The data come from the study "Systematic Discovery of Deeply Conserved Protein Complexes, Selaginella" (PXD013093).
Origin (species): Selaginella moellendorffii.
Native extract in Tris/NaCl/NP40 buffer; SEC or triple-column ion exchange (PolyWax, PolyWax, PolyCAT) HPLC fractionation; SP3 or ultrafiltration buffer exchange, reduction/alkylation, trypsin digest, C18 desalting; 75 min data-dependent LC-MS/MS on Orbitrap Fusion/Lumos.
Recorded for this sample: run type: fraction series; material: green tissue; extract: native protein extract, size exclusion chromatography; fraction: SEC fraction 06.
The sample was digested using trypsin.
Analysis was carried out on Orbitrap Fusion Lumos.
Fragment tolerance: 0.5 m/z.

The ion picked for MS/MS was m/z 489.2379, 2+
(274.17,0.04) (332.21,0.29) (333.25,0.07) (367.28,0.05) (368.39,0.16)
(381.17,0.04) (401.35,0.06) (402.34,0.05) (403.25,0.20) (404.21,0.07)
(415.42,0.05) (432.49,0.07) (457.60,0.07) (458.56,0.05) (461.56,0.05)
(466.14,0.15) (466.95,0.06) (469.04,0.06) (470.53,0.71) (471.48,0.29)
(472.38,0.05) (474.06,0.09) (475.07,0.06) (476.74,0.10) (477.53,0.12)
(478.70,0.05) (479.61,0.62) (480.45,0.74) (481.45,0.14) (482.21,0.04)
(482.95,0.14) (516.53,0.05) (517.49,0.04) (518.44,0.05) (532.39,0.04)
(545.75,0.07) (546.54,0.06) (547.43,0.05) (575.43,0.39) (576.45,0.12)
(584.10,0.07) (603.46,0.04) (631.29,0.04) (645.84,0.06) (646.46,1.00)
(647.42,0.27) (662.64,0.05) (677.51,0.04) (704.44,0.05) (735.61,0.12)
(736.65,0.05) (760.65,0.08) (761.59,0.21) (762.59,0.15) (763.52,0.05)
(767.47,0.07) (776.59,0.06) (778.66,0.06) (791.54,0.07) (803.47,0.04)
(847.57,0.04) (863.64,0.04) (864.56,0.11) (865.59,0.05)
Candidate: LW(diox)AGDEVR (90%)
Modifications: dioxidation on W2
Elemental formula: C42H64N12O15
Theoretical neutral mass: 976.4614 Da
Matched intensity: 40%
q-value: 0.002
Protein: 60S ribosomal protein L18a (SELMODRAFT_227198, D8QN40)
Location: 30-37
Fragment annotation:
- 274.17: y2
- 518.44: y4
- 575.43: y5
- 646.46: y6
- 864.56: y7
- 332.21: b2
- 704.44: b6
- 803.47: b7
- 403.25: b3 or y3
- 480.45: precursor-H2O++
- 576.45: y5 iso1
- 647.42: y6 iso1
- 865.59: y7 iso1